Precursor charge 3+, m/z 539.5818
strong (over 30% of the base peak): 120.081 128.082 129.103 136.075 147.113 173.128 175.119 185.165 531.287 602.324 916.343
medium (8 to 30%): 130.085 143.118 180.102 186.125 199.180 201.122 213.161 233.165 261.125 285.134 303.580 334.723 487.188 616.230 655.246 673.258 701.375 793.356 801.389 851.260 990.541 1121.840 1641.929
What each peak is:
m/z 175.119: y1
m/z 531.287: y4
m/z 602.324: y5
m/z 285.134: b2
m/z 487.188: b4
m/z 616.230: b5
m/z 673.258: b6
m/z 916.343: b8
m/z 655.246: b6-H2O
m/z 120.081: immonium F
Assignment: HFSDEGENVAEINR, confident
PTMs: none
Chemical formula: C67H101N21O26
Calculated monoisotopic mass: 1615.7227 Da
Cleavages seen: 8 of 13
Source protein: Peroxisomal ATPase PEX1 (PEX1, E1BPU3)
Species: Bos taurus

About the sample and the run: Taxonomy: Bos taurus. Conditions of this sample: strain: German Holstein; material: kidney cortex and medulla; medium: total mixed ration, 15% crude protein. The protease used was trypsin. Measurements were performed with Q Exactive HF as the instrument.